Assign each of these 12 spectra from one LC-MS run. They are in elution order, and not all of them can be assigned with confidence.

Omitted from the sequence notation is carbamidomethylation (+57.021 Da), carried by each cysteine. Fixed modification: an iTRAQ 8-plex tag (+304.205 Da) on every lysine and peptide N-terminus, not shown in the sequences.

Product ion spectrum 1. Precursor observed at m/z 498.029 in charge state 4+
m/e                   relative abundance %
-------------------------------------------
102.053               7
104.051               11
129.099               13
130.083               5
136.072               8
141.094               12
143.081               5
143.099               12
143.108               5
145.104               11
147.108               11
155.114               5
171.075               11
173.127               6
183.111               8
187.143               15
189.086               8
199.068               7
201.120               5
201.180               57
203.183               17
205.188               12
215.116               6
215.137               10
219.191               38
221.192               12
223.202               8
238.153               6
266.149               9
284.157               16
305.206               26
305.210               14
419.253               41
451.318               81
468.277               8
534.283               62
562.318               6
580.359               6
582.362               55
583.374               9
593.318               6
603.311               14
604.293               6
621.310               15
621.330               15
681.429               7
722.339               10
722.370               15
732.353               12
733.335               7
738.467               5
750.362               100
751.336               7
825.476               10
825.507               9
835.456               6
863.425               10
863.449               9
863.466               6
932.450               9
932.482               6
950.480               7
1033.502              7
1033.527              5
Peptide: NDSELSTLSGVMK
Estimated probability: 0.99
Other candidates: nothing close
Calculated monoisotopic mass: 1988.0710 Da
Peak assignments: y1 (451.32); y2 (582.36); y3 (681.43); y5 (825.48); b1 (419.25); b2 (534.28); b3 (621.31); b4 (750.36); b5 (863.45); b6 (950.48); b3-H2O (603.31); b3-NH3 (604.29); b4-H2O (732.35); b4-NH3 (733.34); b6-H2O (932.45); b7-H2O (1033.50); a3 (593.32); ST-H2O internal (171.08); ST internal (189.09); Imm-M (104.05)

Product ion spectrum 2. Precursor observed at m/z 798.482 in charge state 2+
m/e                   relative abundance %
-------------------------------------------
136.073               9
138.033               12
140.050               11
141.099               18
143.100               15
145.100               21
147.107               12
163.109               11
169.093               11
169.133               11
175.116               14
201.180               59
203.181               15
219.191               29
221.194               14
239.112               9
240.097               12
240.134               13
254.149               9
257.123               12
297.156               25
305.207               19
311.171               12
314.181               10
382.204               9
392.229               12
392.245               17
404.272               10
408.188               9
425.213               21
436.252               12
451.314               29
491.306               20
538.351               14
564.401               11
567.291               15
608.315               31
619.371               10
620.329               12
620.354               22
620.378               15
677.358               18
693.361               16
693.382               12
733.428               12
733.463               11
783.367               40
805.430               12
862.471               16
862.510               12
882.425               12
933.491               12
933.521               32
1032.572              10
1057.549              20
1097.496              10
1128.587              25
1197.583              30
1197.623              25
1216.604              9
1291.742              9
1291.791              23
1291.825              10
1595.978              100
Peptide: SVELEAVLK
Estimated probability: 0.99
Other candidates: nothing close
Calculated monoisotopic mass: 1594.9755 Da
Peak assignments: y1 (451.31); y2 (564.40); b1 (392.25); b2 (491.31); b3 (620.35); b4 (733.43); b5 (862.47); b6 (933.52); b7 (1032.57); p (1595.98); whole tag (305.21)

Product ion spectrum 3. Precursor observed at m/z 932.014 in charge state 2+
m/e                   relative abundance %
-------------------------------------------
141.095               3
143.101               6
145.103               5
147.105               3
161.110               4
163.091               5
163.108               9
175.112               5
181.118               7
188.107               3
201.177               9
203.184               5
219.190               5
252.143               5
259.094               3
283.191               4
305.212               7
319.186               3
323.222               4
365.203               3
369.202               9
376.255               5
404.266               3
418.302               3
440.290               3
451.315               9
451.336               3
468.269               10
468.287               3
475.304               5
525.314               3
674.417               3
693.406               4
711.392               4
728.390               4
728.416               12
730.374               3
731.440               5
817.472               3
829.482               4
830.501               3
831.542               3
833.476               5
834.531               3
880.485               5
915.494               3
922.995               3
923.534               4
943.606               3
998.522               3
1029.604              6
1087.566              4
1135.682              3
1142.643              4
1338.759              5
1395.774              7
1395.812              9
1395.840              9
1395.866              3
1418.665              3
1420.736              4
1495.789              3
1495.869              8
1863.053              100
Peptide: YGPVISTIPQQLSR
Estimated probability: 0.90
Other candidates: nothing close
Calculated monoisotopic mass: 1862.0569 Da | Source protein: Pre-mRNA cleavage factor Im 25 kDa subunit (Ahy_A09g042478, A0A445BFZ9)
Peak assignments: y6 (728.42); y10 (1142.64); y12 (1338.76); y13 (1395.81); b1 (468.27); b8 (1135.68); y6-NH3 (711.39); p-NH3²⁺ (923.53); whole tag (305.21)

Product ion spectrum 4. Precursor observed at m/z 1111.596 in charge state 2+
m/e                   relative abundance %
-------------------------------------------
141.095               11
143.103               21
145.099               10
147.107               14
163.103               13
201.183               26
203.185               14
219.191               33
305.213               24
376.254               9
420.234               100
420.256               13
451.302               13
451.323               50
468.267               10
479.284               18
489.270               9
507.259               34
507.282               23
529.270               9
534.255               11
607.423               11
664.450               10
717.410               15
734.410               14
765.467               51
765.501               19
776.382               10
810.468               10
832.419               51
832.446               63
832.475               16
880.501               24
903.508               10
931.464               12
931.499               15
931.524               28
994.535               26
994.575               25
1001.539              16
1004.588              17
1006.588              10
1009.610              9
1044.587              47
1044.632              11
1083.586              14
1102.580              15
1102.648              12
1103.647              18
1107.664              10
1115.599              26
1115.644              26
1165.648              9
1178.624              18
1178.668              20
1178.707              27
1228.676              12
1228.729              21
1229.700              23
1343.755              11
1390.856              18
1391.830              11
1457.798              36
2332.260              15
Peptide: DSPLDVIAINDTGGVK
Estimated probability: 0.99
Other candidates: nothing close
Calculated monoisotopic mass: 2221.2415 Da
Peak assignments: y1 (451.32); y5 (765.47); y6 (880.50); y7 (994.54); y9 (1178.67); b1 (420.23); b2 (507.28); b4 (717.41); b5 (832.45); b6 (931.50); b7 (1044.59); b8 (1115.64); b9 (1228.73); b11 (1457.80); b2-H2O (489.27); a2 (479.28); a6 (903.51); whole tag (305.21)

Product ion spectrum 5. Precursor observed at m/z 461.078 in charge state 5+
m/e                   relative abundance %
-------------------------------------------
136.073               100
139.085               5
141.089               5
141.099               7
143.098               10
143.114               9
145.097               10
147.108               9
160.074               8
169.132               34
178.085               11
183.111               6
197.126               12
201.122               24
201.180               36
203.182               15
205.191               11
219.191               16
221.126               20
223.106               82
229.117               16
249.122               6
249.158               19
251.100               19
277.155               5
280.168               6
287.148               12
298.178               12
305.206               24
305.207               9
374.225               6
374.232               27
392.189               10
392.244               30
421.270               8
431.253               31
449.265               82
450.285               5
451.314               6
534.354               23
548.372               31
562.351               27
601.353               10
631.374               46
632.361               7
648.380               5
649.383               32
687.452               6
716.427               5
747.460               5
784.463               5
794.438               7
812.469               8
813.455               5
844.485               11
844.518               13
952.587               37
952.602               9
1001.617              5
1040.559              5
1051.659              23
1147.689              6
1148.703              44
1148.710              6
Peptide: SGISYIDIPVTFRPK
Estimated probability: 0.99
Other candidates: nothing close
Calculated monoisotopic mass: 2300.3354 Da
Peak assignments: y1 (451.31); y2 (548.37); y5 (952.59); y6 (1051.66); y7 (1148.71); y8³⁺ (421.27); b1 (392.24); b2 (449.27); b3 (562.35); b4 (649.38); b7 (1040.56); y3-NH3 (687.45); b2-H2O (431.25); b4-H2O (631.37); b5-H2O (794.44); a3 (534.35); IS internal (201.12); TF-CO internal (221.13); ID internal (229.12); TF internal (249.12); YI-CO internal (249.16); YI internal (277.16); PVT-H2O internal (280.17); PVT internal (298.18); Imm-Y (136.07)

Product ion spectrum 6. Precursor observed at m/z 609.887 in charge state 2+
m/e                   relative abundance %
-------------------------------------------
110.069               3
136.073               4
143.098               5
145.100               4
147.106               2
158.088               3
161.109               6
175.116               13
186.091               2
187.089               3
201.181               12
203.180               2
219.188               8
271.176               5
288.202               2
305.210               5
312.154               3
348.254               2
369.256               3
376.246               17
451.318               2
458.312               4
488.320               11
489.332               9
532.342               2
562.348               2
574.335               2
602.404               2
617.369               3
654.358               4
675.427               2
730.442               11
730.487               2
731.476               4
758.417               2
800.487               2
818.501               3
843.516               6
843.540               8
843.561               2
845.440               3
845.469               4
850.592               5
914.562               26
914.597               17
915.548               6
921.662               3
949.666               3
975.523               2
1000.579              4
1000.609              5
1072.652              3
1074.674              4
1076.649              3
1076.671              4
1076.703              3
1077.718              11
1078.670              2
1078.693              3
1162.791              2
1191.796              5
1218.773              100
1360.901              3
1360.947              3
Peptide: AIIESLIR
Estimated probability: 0.50
Other candidates: AIIESILR, 0.50
These differ only by I and L, which have the same mass.
Peak assignments (best match): y1 (175.12); y2 (288.20); y4 (488.32); y5 (617.37); y6 (730.44); y7 (843.54); b1 (376.25); b2 (489.33); b5 (818.50); y2-NH3 (271.18); b5-H2O (800.49); a1 (348.25); p (1218.77); whole tag (305.21)
Further peaks fit a co-eluting peptide: KLVAGLLGVESGQDAVIR [z=4] - y7 (758.42); y8 (845.44); b2 (850.59); b3 (949.67); b5 (1077.72); b8 (1360.90)

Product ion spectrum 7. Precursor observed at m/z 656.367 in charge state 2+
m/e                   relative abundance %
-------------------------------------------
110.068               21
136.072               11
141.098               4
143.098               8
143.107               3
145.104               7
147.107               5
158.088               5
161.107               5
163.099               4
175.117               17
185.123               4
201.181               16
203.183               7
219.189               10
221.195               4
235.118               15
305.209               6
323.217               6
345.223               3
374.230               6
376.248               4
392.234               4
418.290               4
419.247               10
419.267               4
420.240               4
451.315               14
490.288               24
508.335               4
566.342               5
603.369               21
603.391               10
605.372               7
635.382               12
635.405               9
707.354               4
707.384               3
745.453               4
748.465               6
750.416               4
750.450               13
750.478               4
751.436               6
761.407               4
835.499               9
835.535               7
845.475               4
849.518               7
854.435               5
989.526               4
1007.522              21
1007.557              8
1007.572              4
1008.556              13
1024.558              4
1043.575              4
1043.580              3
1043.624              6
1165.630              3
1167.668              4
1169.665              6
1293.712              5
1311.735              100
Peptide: SWEFLGLR
Estimated probability: 0.90
Other candidates: nothing close
Calculated monoisotopic mass: 1310.7290 Da
Peak assignments: y1 (175.12); y3 (345.22); y5 (605.37); b3 (707.35); b4 (854.44); b6 (1024.56); p (1311.74); whole tag (305.21)

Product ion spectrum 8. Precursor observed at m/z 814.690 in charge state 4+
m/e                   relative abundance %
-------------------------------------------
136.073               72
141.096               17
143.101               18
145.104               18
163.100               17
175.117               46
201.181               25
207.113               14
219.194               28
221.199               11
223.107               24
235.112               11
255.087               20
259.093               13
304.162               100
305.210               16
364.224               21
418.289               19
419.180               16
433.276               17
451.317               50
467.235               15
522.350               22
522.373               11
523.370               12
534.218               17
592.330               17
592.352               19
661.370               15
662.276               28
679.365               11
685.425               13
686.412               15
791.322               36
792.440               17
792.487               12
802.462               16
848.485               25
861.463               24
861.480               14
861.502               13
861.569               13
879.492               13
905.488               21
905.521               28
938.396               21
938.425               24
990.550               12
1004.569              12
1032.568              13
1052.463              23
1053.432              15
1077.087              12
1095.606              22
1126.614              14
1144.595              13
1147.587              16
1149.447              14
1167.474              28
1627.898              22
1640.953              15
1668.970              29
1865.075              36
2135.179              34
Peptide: QEGLEVLGWRPVPVNSSVVGYYAK
Estimated probability: 0.90
Other candidates: nothing close
Calculated monoisotopic mass: 3254.7913 Da
Peak assignments: y1 (451.32); y2 (522.35); y3 (685.43); y4 (848.49); y5 (905.49); y6 (1004.57); b1 (433.28); b5 (861.46); b12 (1668.97); b14 (1865.08); b17²⁺ (1077.09); b18²⁺ (1126.61); b17-H2O (2135.18); a12 (1640.95); Imm-Y (136.07)

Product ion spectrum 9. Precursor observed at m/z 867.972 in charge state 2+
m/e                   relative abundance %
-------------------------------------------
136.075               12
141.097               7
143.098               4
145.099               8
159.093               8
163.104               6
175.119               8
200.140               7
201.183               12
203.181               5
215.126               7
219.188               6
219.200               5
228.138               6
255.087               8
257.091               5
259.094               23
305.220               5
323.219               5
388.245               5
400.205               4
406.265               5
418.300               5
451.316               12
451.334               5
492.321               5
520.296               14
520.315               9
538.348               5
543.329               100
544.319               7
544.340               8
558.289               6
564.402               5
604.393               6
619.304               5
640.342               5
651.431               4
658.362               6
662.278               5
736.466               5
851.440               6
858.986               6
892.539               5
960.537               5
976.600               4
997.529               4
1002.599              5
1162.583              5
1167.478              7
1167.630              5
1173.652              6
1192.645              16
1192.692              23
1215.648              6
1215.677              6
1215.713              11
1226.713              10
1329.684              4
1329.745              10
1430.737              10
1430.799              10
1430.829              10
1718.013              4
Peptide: TNPFSLLDPTIGR
Estimated probability: 0.99
Other candidates: nothing close
Calculated monoisotopic mass: 1733.9619 Da
Peak assignments: y1 (175.12); y5 (543.33); y6 (658.36); y11 (1215.68); b1 (406.27); b2 (520.30); b5 (851.44); b8 (1192.65); y6-H2O (640.34); p-H2O²⁺ (858.99)

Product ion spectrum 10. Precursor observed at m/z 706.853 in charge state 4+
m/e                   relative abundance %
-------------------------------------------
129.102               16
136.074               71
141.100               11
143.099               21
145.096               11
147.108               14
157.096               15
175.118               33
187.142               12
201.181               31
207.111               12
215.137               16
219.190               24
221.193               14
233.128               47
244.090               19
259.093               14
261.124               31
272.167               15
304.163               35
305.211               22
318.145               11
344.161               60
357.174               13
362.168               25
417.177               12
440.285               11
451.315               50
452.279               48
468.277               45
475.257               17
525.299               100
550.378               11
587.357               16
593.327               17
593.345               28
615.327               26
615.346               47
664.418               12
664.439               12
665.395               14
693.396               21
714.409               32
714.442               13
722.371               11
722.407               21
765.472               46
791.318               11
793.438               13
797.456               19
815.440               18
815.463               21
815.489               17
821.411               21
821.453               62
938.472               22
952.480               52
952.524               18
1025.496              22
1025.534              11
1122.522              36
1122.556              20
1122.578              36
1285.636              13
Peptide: YGPAQMPYTLLYPSSEEGLTFR
Estimated probability: 0.99
Other candidates: nothing close
Calculated monoisotopic mass: 2823.4096 Da
Peak assignments: y1 (175.12); y5 (593.35); y6 (722.37); y8 (938.47); y9 (1025.50); y10 (1122.56); y11 (1285.64); b1 (468.28); b2 (525.30); b4 (693.40); b5 (821.45); b6 (952.48); a1 (440.29); a4 (665.40); PYTL internal (475.26); Imm-Y (136.07)

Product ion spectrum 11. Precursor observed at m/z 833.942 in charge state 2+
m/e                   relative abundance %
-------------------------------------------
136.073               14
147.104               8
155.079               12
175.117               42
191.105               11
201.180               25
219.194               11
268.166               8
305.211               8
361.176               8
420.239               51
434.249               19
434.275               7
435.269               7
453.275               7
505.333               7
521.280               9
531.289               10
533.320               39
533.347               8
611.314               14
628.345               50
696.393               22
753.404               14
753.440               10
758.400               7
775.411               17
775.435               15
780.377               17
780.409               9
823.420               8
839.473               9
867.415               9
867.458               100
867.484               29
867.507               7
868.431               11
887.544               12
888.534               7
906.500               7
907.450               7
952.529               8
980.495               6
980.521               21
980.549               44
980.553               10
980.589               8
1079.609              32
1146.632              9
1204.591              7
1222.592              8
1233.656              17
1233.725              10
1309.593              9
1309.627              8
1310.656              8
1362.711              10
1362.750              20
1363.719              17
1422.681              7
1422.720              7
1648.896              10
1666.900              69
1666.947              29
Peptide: ESMQPLLEFLR
Estimated probability: 0.90
Other candidates: nothing close
Calculated monoisotopic mass: 1665.9067 Da
Peak assignments: y1 (175.12); y3 (435.27); y7 (887.54); y9 (1146.63); y10 (1233.66); b1 (434.25); b2 (521.28); b4 (780.38); p (1666.90); whole tag (305.21)

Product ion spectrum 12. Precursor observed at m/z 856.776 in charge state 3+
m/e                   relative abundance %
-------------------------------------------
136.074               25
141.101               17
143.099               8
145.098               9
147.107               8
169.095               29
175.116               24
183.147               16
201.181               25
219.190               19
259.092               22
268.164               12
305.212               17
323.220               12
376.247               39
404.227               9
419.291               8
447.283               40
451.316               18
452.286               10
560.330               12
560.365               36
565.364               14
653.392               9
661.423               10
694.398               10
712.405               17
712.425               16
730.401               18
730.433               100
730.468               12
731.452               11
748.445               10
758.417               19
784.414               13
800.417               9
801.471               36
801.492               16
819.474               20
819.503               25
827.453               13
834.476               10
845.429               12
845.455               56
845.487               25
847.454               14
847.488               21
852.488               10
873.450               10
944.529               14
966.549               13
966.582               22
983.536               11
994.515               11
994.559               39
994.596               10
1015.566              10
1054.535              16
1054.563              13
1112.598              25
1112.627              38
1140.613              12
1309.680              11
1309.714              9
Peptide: FLEASMAYVSGNPIMSDK
Estimated probability: 0.90
Other candidates: nothing close
Calculated monoisotopic mass: 2567.3225 Da
Peak assignments: y1 (451.32); y4 (784.41); y6 (994.56); b1 (452.29); b2 (565.36); b3 (694.40); b5 (852.49); b6 (983.54); b7 (1054.56); b5-H2O (834.48); Imm-Y (136.07); whole tag (305.21)

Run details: This sample is of Arachis hypogaea origin. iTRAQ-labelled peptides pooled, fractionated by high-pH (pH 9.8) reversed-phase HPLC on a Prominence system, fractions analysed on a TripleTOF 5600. Experimental condition: run type: fraction series; material: shell; extract: high-pH reversed-phase peptide fraction; itraq channels: mixed treatment conditions. Proteins were digested with trypsin. Acquisition was done on TripleTOF 5600.